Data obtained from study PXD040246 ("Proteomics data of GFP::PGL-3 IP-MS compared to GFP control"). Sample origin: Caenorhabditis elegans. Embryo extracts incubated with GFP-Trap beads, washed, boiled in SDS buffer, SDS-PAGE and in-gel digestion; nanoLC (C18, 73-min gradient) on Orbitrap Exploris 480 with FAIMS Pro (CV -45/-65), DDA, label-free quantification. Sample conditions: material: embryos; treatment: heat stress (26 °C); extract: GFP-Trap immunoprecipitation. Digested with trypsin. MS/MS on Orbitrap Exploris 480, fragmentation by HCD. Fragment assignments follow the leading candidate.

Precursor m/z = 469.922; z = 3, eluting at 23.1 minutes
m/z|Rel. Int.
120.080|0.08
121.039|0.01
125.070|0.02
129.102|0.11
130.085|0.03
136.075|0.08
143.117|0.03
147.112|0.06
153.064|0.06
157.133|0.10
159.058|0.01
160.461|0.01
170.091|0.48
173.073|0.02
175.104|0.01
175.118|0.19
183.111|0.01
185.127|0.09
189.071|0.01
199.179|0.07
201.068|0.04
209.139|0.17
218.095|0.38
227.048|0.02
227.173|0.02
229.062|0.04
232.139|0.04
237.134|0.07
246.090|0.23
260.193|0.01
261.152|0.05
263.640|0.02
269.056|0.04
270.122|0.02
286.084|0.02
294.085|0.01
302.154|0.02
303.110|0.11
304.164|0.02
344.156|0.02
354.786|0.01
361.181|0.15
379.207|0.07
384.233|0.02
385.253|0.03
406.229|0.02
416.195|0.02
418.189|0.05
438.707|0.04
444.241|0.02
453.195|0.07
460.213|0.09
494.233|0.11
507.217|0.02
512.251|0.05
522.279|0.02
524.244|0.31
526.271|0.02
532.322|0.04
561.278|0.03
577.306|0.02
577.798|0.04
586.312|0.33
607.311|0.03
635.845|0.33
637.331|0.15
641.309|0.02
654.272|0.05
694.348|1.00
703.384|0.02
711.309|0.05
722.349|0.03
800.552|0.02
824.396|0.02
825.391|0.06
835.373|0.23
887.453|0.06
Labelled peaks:
175.118 y1 +R
385.253 y3 +PL
532.322 y4 +F
887.453 y7 +PEE
522.279 y8^2 +R
586.312 y9^2 +Q
635.845 y10^2 +V
237.134 b2 +HV
261.152 b4^2 +QR
512.251 b8^2
577.306 y9-18^2
577.798 y9-17^2
209.139 a2
384.233 int(VQR)
120.080 F immonium
Ranked matches:
1. HVQRPEEFPLR (confident, 99%)
Modifications: none | Formula: C63H98N20O17 | Explained intensity: 23% | From protein: Cell division cycle protein 73 (cdc-73, Q9N5U5) | Location: 10-20 | Measured neutral mass: 1406.744 Da